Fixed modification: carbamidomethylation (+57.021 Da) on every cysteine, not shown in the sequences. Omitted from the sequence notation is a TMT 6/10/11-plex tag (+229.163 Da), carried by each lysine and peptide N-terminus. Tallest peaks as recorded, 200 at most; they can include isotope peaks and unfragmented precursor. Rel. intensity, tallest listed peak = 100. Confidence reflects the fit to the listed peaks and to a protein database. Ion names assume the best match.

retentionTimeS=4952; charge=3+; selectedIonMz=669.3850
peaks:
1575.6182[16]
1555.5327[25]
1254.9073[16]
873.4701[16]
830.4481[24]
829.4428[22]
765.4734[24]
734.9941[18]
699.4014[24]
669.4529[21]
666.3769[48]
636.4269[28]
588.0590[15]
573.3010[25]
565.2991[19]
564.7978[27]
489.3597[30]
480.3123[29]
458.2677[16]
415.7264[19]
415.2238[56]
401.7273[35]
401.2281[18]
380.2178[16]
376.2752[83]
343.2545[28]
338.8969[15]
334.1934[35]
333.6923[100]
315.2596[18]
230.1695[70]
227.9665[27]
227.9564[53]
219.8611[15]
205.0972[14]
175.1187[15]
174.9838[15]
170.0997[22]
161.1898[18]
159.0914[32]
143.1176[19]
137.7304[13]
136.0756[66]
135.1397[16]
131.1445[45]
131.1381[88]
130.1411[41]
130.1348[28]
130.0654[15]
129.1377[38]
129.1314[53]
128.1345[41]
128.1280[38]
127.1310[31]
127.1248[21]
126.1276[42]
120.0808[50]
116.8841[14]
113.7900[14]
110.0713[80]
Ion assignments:
Imm-H	110.0713
Imm-F	120.0808
reporter	126.1276
reporter	127.1248
reporter	127.1310
reporter	128.1280
reporter	128.1345
reporter	129.1314
reporter	129.1377
reporter	130.1348
reporter	130.1411
reporter	131.1381
reporter	131.1445
Imm-Y	136.0756
intact tag	230.1695
a1+	315.2596
b4++	333.6923
b4++ M+1	334.1934
b1+	343.2545
y1+	376.2752
b5++	415.2238
b5++ M+1	415.7264
b2+	480.3123
y2+	489.3597
b8++	564.7978
b8++ M+1	565.2991
y3+	636.4269
b4+	666.3769
y4+	765.4734
b5+	829.4428
b5+ M+1	830.4481
Rank 1: LHADYIEGIEFLK
Confidence in the match: near certain
Other candidates: none in contention
Modified residues: only the fixed ones | Calculated monoisotopic mass: 2005.1290 Da | Error: +2.1 ppm | Explained intensity: 70% | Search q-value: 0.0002 | Source protein: E3 ubiquitin-protein ligase UBR1 (Ubr1, Q9VX91) | Protein positions: 1305-1317 | Protein's organism: Drosophila melanogaster | Precursor neutral mass: 2005.133 Da | Residues whose order the peaks leave open: A3-D4, I6-G8

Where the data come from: The sample was prepared from Drosophila melanogaster. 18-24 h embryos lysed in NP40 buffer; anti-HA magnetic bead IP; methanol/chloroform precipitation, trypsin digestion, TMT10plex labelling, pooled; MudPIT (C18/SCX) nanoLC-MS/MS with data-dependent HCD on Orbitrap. The sample: material: embryos; time: 18-24 h after egg laying; extract: anti-HA immunoprecipitation; mixed conditions: BRWD3-HA IP and Oregon-R control IP, 3 replicates each. Protein cleavage by trypsin. Acquisition details: instrument Orbitrap Fusion, fragmentation HCD.